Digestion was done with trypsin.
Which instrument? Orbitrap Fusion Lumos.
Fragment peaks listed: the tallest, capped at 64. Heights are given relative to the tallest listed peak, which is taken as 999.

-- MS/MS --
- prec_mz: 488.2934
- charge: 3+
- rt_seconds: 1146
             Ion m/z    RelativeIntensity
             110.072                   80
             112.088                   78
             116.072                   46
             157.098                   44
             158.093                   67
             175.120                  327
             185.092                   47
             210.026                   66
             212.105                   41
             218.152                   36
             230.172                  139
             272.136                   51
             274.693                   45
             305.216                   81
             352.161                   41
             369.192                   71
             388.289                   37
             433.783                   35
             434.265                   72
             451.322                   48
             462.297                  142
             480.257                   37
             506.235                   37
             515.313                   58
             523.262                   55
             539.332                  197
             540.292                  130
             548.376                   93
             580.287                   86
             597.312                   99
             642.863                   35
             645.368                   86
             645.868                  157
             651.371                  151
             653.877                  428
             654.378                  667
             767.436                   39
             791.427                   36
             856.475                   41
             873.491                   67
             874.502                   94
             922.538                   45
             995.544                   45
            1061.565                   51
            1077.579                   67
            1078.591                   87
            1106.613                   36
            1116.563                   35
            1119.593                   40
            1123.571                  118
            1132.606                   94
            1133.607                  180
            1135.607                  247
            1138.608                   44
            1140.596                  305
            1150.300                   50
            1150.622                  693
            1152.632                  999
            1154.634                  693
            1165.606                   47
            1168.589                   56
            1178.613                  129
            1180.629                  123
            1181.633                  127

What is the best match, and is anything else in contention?
[TMTpro]-EK[TMTpro]GPGPNR
Certainty: high, 99%
Next best: none close

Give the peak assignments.
112.088: Imm-R-NH3; 158.093: y(1)-NH3; 175.120: y(1); 272.136: y(2)-NH3; 305.216: whole tag; 369.192: y(3)-NH3; 433.783: b(2)^2; 434.265: b(1); 462.297: b(3)^2; 515.313: y(7)^2; 523.262: y(5)-NH3; 539.332: b(5)^2; 540.292: y(5); 580.287: y(6)-NH3; 597.312: y(6)